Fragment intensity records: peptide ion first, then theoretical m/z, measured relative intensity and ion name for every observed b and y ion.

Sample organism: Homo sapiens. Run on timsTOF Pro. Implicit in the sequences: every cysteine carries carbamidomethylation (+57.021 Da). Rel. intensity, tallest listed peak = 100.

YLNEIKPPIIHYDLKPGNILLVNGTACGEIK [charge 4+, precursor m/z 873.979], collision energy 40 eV
<peaks>
[391.20, 27] b3
[478.27, 43] b8 2+
[520.24, 34] b4
[633.32, 55] b5
[677.33, 78] y6
[761.42, 53] b6
[778.38, 45] y7
[798.92, 58] b13 2+
[835.40, 38] y8
[919.51, 43] b15 2+
[949.44, 11] y9
[1048.51, 37] y10
[1161.59, 22] y11
[1166.66, 100] b20 2+
[1223.20, 11] b21 2+
[1274.68, 10] y12
</peaks>

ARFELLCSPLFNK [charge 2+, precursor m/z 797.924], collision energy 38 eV
<peaks>
[261.16, 46] y2
[408.22, 100] y3
[504.26, 49] b4
[521.31, 55] y4
[617.34, 65] b5
[618.36, 99] y5
[705.39, 77] y6
[730.42, 38] b6
[865.42, 32] y7
[890.46, 27] b7
[977.49, 66] b8
[978.51, 96] y8
[1074.54, 52] b9
[1091.59, 60] y9
[1187.62, 74] b10
[1334.69, 49] b11
[1448.74, 27] b12
</peaks>

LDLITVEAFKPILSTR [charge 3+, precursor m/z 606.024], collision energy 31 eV
<peaks>
[229.12, 44] b2
[276.17, 17] y2
[342.20, 33] b3
[343.71, 28] y6 2+
[363.20, 15] y3
[455.29, 14] b4
[476.28, 17] y4
[481.30, 25] y8 2+
[516.81, 20] y9 2+
[556.33, 18] b5
[581.33, 57] y10 2+
[589.37, 14] y5
[630.87, 29] y11 2+
[681.39, 66] y12 2+
[686.42, 100] y6
[737.94, 45] y13 2+
[784.45, 13] b7
[794.48, 37] y14 2+
[814.51, 14] y7
[851.99, 21] y15 2+
[961.58, 36] y8
[1032.62, 27] y9
[1161.66, 22] y10
[1260.73, 31] y11
</peaks>

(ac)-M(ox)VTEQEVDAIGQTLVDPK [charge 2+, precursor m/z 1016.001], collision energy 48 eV
<peaks>
[244.17, 100] y2
[289.12, 51] b2
[359.19, 19] y3
[390.17, 44] b3
[458.26, 48] y4
[519.21, 56] b4
[571.34, 61] y5
[647.27, 44] b5
[672.39, 50] y6
[776.31, 28] b6
[800.45, 41] y7
[857.47, 77] y8
[875.38, 53] b7
[970.56, 46] y9
[990.41, 37] b8
[1061.45, 37] b9
[1156.62, 52] y11
[1174.53, 54] b10
[1384.73, 20] y13
</peaks>

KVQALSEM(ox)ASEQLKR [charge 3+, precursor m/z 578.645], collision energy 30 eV
<peaks>
[303.21, 96] y2
[416.24, 100] y7 2+
[416.30, 35] y3
[452.23, 51] b8 2+
[540.35, 52] b5
[544.36, 22] y4
[627.38, 49] b6
[673.40, 63] y5
[689.85, 53] y12 2+
[753.88, 67] y13 2+
[760.43, 74] y6
[831.47, 12] y7
[903.46, 23] b8
</peaks>

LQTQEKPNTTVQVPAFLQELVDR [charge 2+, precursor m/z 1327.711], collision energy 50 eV
<peaks>
[290.15, 79] y2
[600.30, 94] b5
[631.34, 90] y5
[728.39, 97] b6
[759.40, 55] y6
[939.49, 100] b8
[1141.58, 34] b10
[1187.64, 21] y10
</peaks>

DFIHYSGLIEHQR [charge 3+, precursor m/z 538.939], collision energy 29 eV
<peaks>
[303.18, 28] y2
[341.69, 100] y5 2+
[398.23, 52] y6 2+
[440.24, 81] y3
[467.23, 66] b8 2+
[470.25, 84] y8 2+
[513.25, 42] b4
[569.28, 50] y4
[620.32, 51] y10 2+
[676.31, 22] b5
[676.86, 49] y11 2+
[682.36, 27] y5
[763.34, 10] b6
[795.45, 57] y6
[820.36, 48] b7
[852.47, 54] y7
[933.45, 21] b8
[939.50, 70] y8
</peaks>

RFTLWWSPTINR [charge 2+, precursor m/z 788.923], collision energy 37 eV
<peaks>
[289.16, 52] y2
[304.18, 58] b2
[405.22, 66] b3
[518.31, 13] b4
[600.35, 100] y5
[687.38, 14] y6
[704.39, 71] b5
[873.46, 53] y7
[890.47, 30] b6
[977.50, 87] b7
[1059.54, 26] y8
[1175.60, 58] b9
[1402.73, 71] b11
[1420.74, 30] y11
</peaks>

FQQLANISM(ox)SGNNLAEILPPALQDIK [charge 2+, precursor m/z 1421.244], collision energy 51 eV
<peaks>
[503.28, 63] y4
[517.28, 35] b4
[588.31, 36] b5
[616.37, 35] y5
[702.36, 29] b6
[815.44, 42] b7
[881.51, 100] y8
[994.59, 34] y9
[1136.54, 19] b10
[1307.76, 16] y12
[1420.84, 64] y13
[1421.65, 54] b13
[1534.73, 32] b14
</peaks>

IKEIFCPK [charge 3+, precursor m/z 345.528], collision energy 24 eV
<peaks>
[242.19, 23] b2
[244.17, 100] y2
[371.23, 19] b3
[396.21, 18] b6 2+
[404.20, 24] y3
[484.31, 9] b4
[551.26, 28] y4
[793.39, 14] y6
</peaks>

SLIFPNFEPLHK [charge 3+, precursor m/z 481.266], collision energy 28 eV
<peaks>
[284.17, 77] y2
[314.21, 52] b3
[397.26, 50] y3
[461.28, 65] b4
[491.26, 69] y8 2+
[494.31, 100] y4
[558.33, 60] b5
[564.80, 82] y9 2+
[623.35, 62] y5
[770.42, 51] y6
[884.46, 43] y7
[981.52, 86] y8
[1128.58, 53] y9
</peaks>

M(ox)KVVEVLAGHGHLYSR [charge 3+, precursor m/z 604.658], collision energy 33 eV
<peaks>
[262.15, 26] y2
[276.14, 31] b2
[338.18, 38] y5 2+
[375.21, 60] b3
[408.24, 18] b7 2+
[425.21, 44] y3
[435.22, 71] y7 2+
[463.73, 97] y8 2+
[474.27, 26] b4
[499.25, 59] y9 2+
[538.30, 40] y4
[540.80, 13] b10 2+
[555.79, 42] y10 2+
[569.31, 38] b11 2+
[603.32, 25] b5
[605.33, 48] y11 2+
[669.85, 48] y12 2+
[675.36, 43] y5
[694.38, 36] b13 2+
[702.39, 26] b6
[719.38, 94] y13 2+
[732.38, 100] y6
[768.92, 43] y14 2+
[815.47, 13] b7
[832.97, 31] y15 2+
[869.44, 54] y7
[886.51, 25] b8
[926.46, 63] y8
[943.53, 22] b9
[997.50, 44] y9
[1110.58, 23] y10
[1209.65, 24] y11
[1338.69, 17] y12
</peaks>

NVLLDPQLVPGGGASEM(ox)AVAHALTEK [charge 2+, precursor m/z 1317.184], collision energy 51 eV
<peaks>
[327.20, 100] b3
[377.20, 97] y3
[490.29, 43] y4
[555.31, 31] b5
[561.32, 62] y5
[698.38, 92] y6
[769.42, 34] y7
[893.51, 56] b8
[992.58, 57] b9
[1641.79, 30] y17
</peaks>